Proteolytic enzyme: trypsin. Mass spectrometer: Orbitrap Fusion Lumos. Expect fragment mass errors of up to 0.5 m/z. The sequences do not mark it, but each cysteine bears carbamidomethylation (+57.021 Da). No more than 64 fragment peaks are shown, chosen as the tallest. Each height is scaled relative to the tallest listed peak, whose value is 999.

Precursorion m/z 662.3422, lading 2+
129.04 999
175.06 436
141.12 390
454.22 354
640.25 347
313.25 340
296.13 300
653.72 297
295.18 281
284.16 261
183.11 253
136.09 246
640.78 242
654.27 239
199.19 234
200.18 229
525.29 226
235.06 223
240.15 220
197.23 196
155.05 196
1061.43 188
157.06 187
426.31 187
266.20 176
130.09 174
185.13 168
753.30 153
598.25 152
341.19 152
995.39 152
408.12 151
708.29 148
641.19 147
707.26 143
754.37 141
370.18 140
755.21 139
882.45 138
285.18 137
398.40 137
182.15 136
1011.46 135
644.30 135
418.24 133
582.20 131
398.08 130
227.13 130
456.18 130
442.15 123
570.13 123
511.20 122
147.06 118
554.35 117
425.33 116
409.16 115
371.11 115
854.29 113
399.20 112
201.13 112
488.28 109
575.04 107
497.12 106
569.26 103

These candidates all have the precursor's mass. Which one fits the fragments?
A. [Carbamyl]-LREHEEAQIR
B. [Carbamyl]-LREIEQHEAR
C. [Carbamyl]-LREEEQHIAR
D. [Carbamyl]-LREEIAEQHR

Choice D ([Carbamyl]-LREEIAEQHR). b and y ions matched to peaks: 9 for A, 8 for B, 8 for C and 11 for D.

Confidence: fairly high
Interpreted peaks: y1 at 175.06, y4 at 569.26, y5 at 640.25, y6 at 753.30, y7 at 882.45, y8 at 1011.46, b1 at 157.06, b2 at 313.25, b3 at 442.15, b2-H2O at 295.18, b2-NH3 at 296.13, a1 at 129.04